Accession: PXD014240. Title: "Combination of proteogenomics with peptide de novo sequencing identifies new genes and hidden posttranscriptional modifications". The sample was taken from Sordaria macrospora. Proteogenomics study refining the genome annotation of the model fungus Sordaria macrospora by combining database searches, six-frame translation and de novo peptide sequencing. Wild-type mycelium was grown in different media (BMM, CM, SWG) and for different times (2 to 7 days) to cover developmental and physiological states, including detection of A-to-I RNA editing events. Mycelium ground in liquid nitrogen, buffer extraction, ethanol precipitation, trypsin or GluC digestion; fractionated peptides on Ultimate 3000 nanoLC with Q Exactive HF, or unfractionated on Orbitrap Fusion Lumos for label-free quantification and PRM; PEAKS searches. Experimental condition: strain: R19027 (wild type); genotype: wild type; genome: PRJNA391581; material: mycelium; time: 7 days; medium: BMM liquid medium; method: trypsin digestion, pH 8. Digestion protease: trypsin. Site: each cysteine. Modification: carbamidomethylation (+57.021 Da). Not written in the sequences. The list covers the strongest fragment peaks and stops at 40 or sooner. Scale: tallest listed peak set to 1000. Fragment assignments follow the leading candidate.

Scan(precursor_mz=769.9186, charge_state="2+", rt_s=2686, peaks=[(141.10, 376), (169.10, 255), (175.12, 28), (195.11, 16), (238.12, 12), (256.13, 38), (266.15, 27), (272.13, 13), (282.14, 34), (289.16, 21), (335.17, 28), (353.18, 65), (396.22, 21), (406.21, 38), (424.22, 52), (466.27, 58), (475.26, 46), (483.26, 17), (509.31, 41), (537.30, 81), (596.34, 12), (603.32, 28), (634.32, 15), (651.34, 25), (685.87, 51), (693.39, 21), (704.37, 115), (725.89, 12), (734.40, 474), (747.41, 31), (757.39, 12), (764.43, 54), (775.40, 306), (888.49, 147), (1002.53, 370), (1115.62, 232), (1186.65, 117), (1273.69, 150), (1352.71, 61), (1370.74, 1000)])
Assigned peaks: 175.12 y1 +R; 289.16 y2 +N; 475.26 y4 +SV; 603.32 y5 +Q; 704.37 y6 +T; 775.40 y7 +A; 888.49 y8 +I; 1002.53 y9 +N; 1115.62 y10 +L; 1186.65 y11 +A; 1273.69 y12 +S; 1370.74 y13 +P; 685.87 y13++; 734.40 y14++ +P; 169.10 b2 +AP; 266.15 b3 +P; 353.18 b4 +S; 424.22 b5 +A; 537.30 b6 +L; 651.34 b7 +N; 764.43 b8 +I; 272.13 y2-NH3; 757.39 y7-H2O; 725.89 y14-NH3++; 335.17 b4-H2O; 406.21 b5-H2O; 634.32 b7-NH3; 747.41 b8-NH3; 141.10 a2; 396.22 a5; 509.31 a6; 195.11 int PP; 238.12 int PSA-H2O; 256.13 int PSA; 282.14 int PPS; 483.26 int PSALN; 596.34 int PSALNI
Ranking: {"APPSALNIATQSVNR": "99%"}
Precursor error: +0.9 ppm; Matched intensity: 97%; Bonds covered: 13 of 14; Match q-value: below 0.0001; Order taken from the database: S12-V13